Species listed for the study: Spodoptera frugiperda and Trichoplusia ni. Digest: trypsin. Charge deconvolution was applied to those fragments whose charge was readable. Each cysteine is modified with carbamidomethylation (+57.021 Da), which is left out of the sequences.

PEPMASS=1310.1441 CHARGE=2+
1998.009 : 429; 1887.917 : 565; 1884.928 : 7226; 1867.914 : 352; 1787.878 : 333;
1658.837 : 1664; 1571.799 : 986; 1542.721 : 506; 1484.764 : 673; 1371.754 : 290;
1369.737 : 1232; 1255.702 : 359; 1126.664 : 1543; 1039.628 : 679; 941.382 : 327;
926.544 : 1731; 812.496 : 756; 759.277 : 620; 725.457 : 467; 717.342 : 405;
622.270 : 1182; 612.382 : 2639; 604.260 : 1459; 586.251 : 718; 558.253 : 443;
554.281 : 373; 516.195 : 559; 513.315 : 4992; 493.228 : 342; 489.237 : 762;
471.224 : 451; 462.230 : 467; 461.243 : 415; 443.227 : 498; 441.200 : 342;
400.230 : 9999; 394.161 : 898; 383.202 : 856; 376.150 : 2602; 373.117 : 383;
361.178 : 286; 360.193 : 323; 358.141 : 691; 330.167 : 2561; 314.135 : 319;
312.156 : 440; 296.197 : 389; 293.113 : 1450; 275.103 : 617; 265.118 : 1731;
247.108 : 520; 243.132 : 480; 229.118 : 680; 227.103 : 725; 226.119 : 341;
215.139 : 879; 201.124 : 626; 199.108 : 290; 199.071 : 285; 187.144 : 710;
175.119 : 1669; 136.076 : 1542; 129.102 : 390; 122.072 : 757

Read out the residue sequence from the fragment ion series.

With a charge of 2+, the precursor at m/z 1310.1441 amounts to 2618.274 Da as a neutral molecule.

y ions read from the C-terminal end; the starting point is water plus a proton (19.018):
y1 175.119: +156.101 = R
y3 400.230: +225.111 = tentatively P + Q, order unknown
y4 513.315: +113.085 = L/I
y5 612.382: +99.067 = V
y6 725.457: +113.075 = L/I
y7 812.496: +87.039 = S
y8 926.544: +114.048 = N
y9 1039.628: +113.084 = L/I
y10 1126.664: +87.036 = S
y11 1255.702: +129.038 = E
y12 1369.737: +114.035 = N
y13 1484.764: +115.027 = D
y14 1571.799: +87.035 = S
y15 1658.837: +87.038 = S
y16 1787.878: +129.041 = E
y17 1884.928: +97.050 = P
y18 1998.009: +113.081 = L/I
Interval from the last y ion to the full peptide (MH+): 621.27 = a gap (residues unknown)

b series, reading in from the N-terminus, initial value a proton (1.007):
b2 293.113: +292.106 = tentatively E + Y, order unknown
b3 394.161: +101.048 = T
b5 622.270: +228.109 = tentatively D + L/I, or E + V, or M + P, order unknown

What the steps support is [292.106]T[228.109]LPESSDNESLNSLVL[225.111]R; they leave the rest open. Read L as L or I.

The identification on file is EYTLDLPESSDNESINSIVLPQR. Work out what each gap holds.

292.106 Da is EY, whose residues add up to 292.106.
228.109 Da is LD, whose residues add up to 228.111.
225.111 Da is PQ, whose residues add up to 225.111.
Total: 2618.271 Da calculated, 2618.274 Da from the precursor.

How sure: confident
Explained peaks:
m/z 400.23: y3
m/z 1884.93: y17
m/z 513.32: y4
m/z 612.38: y5
m/z 376.15: b3-H2O
m/z 330.17: TLD internal
m/z 265.12: a2
m/z 926.54: y8
m/z 175.12: y1
m/z 1658.84: y15
m/z 1126.66: y10
m/z 136.08: imm Y
m/z 604.26: b5-H2O
m/z 293.11: b2
m/z 1369.74: y12
m/z 622.27: b5
m/z 1571.80: y14
m/z 394.16: b3
m/z 215.14: TL internal
m/z 383.20: y3-NH3
m/z 489.24: b4-H2O
m/z 812.50: y7
m/z 227.10: PE internal
m/z 187.14: TL-CO internal
m/z 229.12: LD internal
m/z 1039.63: y9
m/z 1484.76: y13
m/z 201.12: SI internal
m/z 275.10: b2-H2O
m/z 516.20: PESSD internal
m/z 725.46: y6
m/z 312.16: TLD-H2O internal
m/z 1998.01: y18
m/z 717.34: b6-H2O
m/z 1255.70: y11
m/z 1867.91: y17-NH3
m/z 493.23: YTLD internal
m/z 226.12: PQ internal
m/z 1787.88: y16
m/z 314.14: PES internal
m/z 199.11: PE-CO internal